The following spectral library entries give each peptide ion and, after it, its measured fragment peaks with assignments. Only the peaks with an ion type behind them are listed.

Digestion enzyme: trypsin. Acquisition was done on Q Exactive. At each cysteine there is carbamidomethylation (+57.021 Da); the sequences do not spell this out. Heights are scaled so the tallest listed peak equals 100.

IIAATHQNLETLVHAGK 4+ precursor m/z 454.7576
- 101.071, 8 <Imm-Q>
- 102.055, 22 <Imm-E>
- 110.071, 72 <Imm-H>
- 129.102, 38 <y1-H2O>
- 130.086, 10 <y1-NH3>
- 147.113, 18 <y1>
- 186.124, 9 <y2-H2O>
- 199.180, 100 <a2>
- 204.135, 15 <y2>
- 227.176, 19 <b2>
- 266.123, 10 <HAG internal>
- 275.171, 31 <y3>
- 381.188, 11 <AATH internal>
- 412.227, 48 <y4>
- 511.302, 29 <y5>
- 624.380, 9 <y6>
- 725.428, 33 <y7>
- 836.452, 7 <y8-H2O>
- 854.467, 11 <y8>
Probability correct: 99%

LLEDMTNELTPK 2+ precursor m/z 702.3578
- 102.055, 4 <Imm-E>
- 104.053, 3 <Imm-M>
- 129.102, 20 <y1-H2O>
- 130.086, 6 <y1-NH3>
- 147.113, 15 <y1>
- 197.128, 3 <LT-H2O internal>
- 199.108, 2 <TP internal>
- 199.180, 100 <a2>
- 215.139, 14 <LT internal>
- 226.155, 8 <y2-H2O>
- 227.067, 2 <ED-H2O internal>
- 227.175, 38 <b2>
- 243.134, 9 <LE internal>
- 244.092, 8 <NE internal>
- 244.165, 44 <y2>
- 245.076, 6 <ED internal>
- 345.142, 6 <TNE internal>
- 345.213, 23 <y3>
- 356.221, 3 <b3>
- 357.177, 7 <NEL internal>
- 358.162, 7 <LED internal>
- 440.287, 3 <y4-H2O>
- 458.227, 7 <y8-H2O 2+>
- 458.299, 4 <y4>
- 471.244, 3 <b4>
- 476.183, 3 <MTNE internal>
- 587.338, 3 <y5>
- 784.424, 2 <y7-H2O>
- 802.430, 14 <y7>
- 933.469, 11 <y8>
- 1030.479, 3 <y9-H2O>
- 1048.489, 23 <y9>
- 1159.535, 11 <y10-H2O>
- 1160.518, 4 <y10-NH3>
- 1177.541, 33 <y10>
- 1290.632, 3 <y11>
Probability correct: 99%

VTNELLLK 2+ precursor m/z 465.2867
- 129.102, 60 <y1-H2O>
- 130.086, 24 <y1-NH3>
- 147.112, 63 <y1>
- 173.128, 100 <a2>
- 183.112, 14 <b2-H2O>
- 201.123, 49 <b2>
- 242.186, 10 <y2-H2O>
- 260.196, 49 <y2>
- 345.139, 37 <TNE internal>
- 357.176, 79 <NEL internal>
- 373.280, 39 <y3>
- 458.224, 32 <TNEL internal>
- 470.260, 37 <NELL internal>
- 486.364, 31 <y4>
- 712.424, 8 <y6-NH3>
- 729.448, 90 <y6>
- 830.495, 80 <y7>
Probability correct: 99%

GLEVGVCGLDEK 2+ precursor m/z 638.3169
- 102.055, 15 <Imm-E>
- 129.102, 49 <y1-H2O>
- 130.085, 7 <y1-NH3>
- 143.118, 100 <a2>
- 147.112, 17 <y1>
- 171.113, 96 <b2>
- 258.143, 8 <y2-H2O>
- 286.139, 9 <EVG internal>
- 300.154, 16 <b3>
- 385.205, 8 <EVGV internal>
- 391.181, 12 <y3>
- 446.169, 11 <CGLD internal>
- 561.287, 14 <y5>
- 721.316, 40 <y6>
- 877.407, 62 <y8>
- 976.471, 32 <y9>
- 1105.523, 13 <y10>
Probability correct: 99%

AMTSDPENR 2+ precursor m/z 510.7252
- 102.055, 6 <Imm-E>
- 104.053, 11 <Imm-M>
- 158.093, 8 <y1-NH3>
- 175.089, 38 <a2>
- 175.119, 23 <y1>
- 203.085, 8 <b2>
- 258.135, 6 <y4 2+>
- 289.162, 10 <y2>
- 515.256, 100 <y4>
- 630.279, 11 <y5>
- 717.315, 10 <y6>
- 818.357, 22 <y7>
Probability correct: 99%

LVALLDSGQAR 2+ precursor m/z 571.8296
- 101.071, 5 <Imm-Q>
- 143.117, 5 <VA-CO internal>
- 171.112, 6 <VA internal>
- 175.118, 13 <y1>
- 185.164, 97 <a2>
- 213.159, 84 <b2>
- 284.197, 70 <b3>
- 298.212, 5 <ALL internal>
- 369.286, 4 <a4>
- 397.276, 4 <b4>
- 431.236, 12 <y4>
- 518.267, 67 <y5>
- 633.292, 76 <y6>
- 746.378, 84 <y7>
- 859.460, 37 <y8>
- 930.498, 100 <y9>
Probability correct: 99%